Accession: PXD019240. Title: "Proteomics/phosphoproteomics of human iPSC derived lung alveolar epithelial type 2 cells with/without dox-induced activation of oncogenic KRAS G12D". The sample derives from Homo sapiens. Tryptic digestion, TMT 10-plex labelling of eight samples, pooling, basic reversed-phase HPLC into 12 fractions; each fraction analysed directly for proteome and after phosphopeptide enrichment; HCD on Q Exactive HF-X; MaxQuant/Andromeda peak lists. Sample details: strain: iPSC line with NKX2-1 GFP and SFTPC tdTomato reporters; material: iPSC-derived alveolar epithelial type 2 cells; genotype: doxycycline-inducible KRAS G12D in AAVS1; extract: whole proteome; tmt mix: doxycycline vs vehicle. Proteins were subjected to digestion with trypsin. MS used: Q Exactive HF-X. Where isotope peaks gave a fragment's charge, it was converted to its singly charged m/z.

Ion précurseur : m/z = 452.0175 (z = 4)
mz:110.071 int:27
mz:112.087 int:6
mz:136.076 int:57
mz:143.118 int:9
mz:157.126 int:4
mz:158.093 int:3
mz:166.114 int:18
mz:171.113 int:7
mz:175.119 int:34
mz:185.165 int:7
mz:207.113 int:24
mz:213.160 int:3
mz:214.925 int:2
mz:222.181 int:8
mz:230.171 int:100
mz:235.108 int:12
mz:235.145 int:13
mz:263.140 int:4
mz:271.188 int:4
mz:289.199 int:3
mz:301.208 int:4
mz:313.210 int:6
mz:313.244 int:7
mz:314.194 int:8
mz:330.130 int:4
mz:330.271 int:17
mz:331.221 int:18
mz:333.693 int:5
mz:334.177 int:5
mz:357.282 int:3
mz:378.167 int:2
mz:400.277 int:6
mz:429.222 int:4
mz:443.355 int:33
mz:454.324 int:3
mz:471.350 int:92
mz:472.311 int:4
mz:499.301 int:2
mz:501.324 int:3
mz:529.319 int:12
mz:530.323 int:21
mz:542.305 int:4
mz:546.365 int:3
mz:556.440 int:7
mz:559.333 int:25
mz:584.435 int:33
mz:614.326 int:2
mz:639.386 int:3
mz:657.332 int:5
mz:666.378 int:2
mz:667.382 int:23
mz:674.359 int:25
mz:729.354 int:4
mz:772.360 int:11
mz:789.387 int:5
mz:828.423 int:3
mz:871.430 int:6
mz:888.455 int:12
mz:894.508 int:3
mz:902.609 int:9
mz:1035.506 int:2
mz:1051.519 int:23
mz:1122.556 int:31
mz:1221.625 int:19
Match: [TMT6plex]-KLIVAYVDDLDRR (high, 99%)
Mods: a TMT 6/10/11-plex tag on the N-terminus
Intensity explained: 81%
Cleavages seen: 10 of 12
Order not shown by the fragments: K1-L2, L10-D11
Annotated peaks:
mz:110.071 int:27 "n/a"
mz:112.087 int:6 "imm. R-NH3"
mz:136.076 int:57 "imm. Y"
mz:143.118 int:9 "int(VA-CO)"
mz:157.126 int:4 "n/a"
mz:158.093 int:3 "y1-NH3"
mz:166.114 int:18 "y2 2+"
mz:171.113 int:7 "int(VA)"
mz:175.119 int:34 "y1"
mz:185.165 int:7 "int(IV-CO)"
mz:207.113 int:24 "int(AY-CO)"
mz:213.160 int:3 "int(IV)"
mz:214.925 int:2 "n/a"
mz:222.181 int:8 "n/a"
mz:230.171 int:100 "whole tag"
mz:235.108 int:12 "int(AY)"
mz:235.145 int:13 "int(YV-CO)"
mz:263.140 int:4 "int(YV)"
mz:271.188 int:4 "n/a"
mz:289.199 int:3 "n/a"
mz:301.208 int:4 "n/a"
mz:313.210 int:6 "y2-H2O"
mz:313.244 int:7 "n/a"
mz:314.194 int:8 "y2-NH3"
mz:330.130 int:4 "int(VDD)"
mz:330.271 int:17 "a1"
mz:331.221 int:18 "y2"
mz:333.693 int:5 "n/a"
mz:334.177 int:5 "int(VAY)"
mz:357.282 int:3 "n/a"
mz:378.167 int:2 "int(YVD)"
mz:400.277 int:6 "n/a"
mz:429.222 int:4 "y3-NH3"
mz:443.355 int:33 "a2"
mz:454.324 int:3 "b2-NH3"
mz:471.350 int:92 "b2"
mz:472.311 int:4 "n/a"
mz:499.301 int:2 "n/a"
mz:501.324 int:3 "n/a"
mz:529.319 int:12 "n/a"
mz:530.323 int:21 "n/a"
mz:542.305 int:4 "y4-NH3"
mz:546.365 int:3 "n/a"
mz:556.440 int:7 "a3"
mz:559.333 int:25 "y4"
mz:584.435 int:33 "b3"
mz:614.326 int:2 "n/a"
mz:639.386 int:3 "n/a"
mz:657.332 int:5 "y5-NH3"
mz:666.378 int:2 "n/a"
mz:667.382 int:23 "n/a"
mz:674.359 int:25 "y5"
mz:729.354 int:4 "n/a"
mz:772.360 int:11 "y6-NH3"
mz:789.387 int:5 "y6"
mz:828.423 int:3 "n/a"
mz:871.430 int:6 "y7-NH3"
mz:888.455 int:12 "y7"
mz:894.508 int:3 "n/a"
mz:902.609 int:9 "n/a"
mz:1035.506 int:2 "n/a"
mz:1051.519 int:23 "y8"
mz:1122.556 int:31 "y9"
mz:1221.625 int:19 "y10"